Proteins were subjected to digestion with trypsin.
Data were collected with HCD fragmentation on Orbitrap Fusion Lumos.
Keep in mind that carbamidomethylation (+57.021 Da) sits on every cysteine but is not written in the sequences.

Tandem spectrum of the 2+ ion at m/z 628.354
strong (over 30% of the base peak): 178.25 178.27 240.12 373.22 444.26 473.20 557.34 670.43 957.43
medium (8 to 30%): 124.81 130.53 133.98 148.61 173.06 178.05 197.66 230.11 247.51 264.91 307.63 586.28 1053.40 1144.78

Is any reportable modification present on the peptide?
Yes. What should be reported: carbamylation on the N-terminus.

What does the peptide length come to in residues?
The peptide has 11 residues.

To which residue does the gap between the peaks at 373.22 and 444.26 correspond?
Observed difference: 71.04. Matching residue: alanine (A). Residue mass: 71.04.

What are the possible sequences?
(carb)-ETQALILAPTR
Est. probability: 90%

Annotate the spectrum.
373.22 is y3; 444.26 is y4; 557.34 is y5; 670.43 is y6; 173.06 is b1; 473.20 is b4; 586.28 is b5

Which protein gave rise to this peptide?
Eukaryotic initiation factor 4A-III (Eif4a3, Q91VC3), residues 106 to 116; number of other genes with the same peptide: 2.

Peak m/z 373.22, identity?
Identity of m/z 373.22: y3 - the last 3 residues (PTR), charge 1+.